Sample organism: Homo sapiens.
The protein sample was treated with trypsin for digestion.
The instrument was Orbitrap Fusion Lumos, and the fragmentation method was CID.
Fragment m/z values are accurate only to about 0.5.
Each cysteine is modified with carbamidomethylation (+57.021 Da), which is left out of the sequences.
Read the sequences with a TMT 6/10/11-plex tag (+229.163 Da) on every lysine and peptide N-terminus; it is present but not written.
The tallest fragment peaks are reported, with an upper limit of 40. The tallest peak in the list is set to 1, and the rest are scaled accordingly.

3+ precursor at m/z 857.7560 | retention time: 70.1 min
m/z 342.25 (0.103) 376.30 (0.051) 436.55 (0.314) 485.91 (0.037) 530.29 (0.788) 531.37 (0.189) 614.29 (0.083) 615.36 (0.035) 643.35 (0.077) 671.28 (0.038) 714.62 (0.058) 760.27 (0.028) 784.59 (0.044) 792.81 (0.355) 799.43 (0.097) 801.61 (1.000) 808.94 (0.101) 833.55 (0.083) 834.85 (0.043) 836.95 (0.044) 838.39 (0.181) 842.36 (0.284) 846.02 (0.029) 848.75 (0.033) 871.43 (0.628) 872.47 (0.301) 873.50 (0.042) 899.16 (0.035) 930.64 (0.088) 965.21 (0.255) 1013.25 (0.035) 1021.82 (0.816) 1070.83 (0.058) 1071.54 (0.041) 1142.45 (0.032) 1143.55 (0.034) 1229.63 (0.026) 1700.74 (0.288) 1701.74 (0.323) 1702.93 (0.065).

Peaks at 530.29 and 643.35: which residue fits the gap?
Gap 113.06: leucine or isoleucine (L/I), residue mass 113.08.

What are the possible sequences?
SSPLGQNDNSEY(+79.97)VPMLPGK (confidence 90%); SSPLGQNDNS(+79.97)EYVPMLPGK (confidence 5%)
These differ only in where the modification sits.

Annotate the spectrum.
y1 at 376.30 | y6(2+) at 436.55 | y7(2+) at 485.91 | y3 at 530.29 | y3 13C at 531.37 | b4 at 614.29 | y4 at 643.35 | b12-18(2+) at 792.81 | b6 at 799.43 | b12(2+) at 801.61 | b13-18(2+) or b13-17(2+) at 842.36 | y6 at 871.43 | y6 13C at 872.47 | b15(2+) at 965.21 | b16(2+) at 1021.82 | b9 at 1142.45 | b10 at 1229.63 | b13 at 1700.74 | b13 13C at 1701.74

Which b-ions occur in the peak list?
b4, b6, b9, b10, b12, b13, b15 and b16.